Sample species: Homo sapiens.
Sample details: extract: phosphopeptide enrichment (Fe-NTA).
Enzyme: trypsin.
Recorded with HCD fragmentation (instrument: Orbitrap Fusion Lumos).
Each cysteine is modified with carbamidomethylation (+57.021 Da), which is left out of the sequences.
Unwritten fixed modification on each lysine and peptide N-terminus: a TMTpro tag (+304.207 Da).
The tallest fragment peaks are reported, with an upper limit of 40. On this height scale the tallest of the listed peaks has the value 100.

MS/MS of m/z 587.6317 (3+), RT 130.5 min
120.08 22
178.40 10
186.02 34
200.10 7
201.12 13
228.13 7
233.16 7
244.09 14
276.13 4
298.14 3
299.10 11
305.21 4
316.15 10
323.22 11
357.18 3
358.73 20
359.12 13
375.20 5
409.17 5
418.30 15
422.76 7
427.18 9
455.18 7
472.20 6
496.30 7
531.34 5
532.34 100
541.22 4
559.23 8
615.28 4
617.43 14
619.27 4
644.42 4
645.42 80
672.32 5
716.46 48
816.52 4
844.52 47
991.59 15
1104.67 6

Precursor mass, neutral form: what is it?
M = (m/z − 1.00728) × 3 = 1759.873 Da.

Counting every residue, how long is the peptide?
The peptide has 12 residues.

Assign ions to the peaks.
186.02 y1 +S(+79.97), 299.10 y2 +L, 418.30 b1 +L, 532.34 b2 +N, 645.42 b3 +L, 716.46 b4 +A, 844.52 b5 +Q, 991.59 b6 +F, 1104.67 b7 +L, 201.12 y2-H3PO4, 316.15 y3-H3PO4, 559.23 y5-H3PO4, 672.32 y6-H3PO4, 617.43 a3, 816.52 a5, 200.10 int AQ, 228.13 int NL, 244.09 int NE, 276.13 int QF, 357.18 int LNE, 359.12 int NED, 375.20 int FLN, 472.20 int LNED, 120.08 immonium F, 305.21 intact tag

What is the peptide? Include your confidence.
1) LNLAQFLNEDLS(+79.97) 0.99

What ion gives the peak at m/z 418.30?
m/z 418.30 is b1: the first residue (L), charge 1+.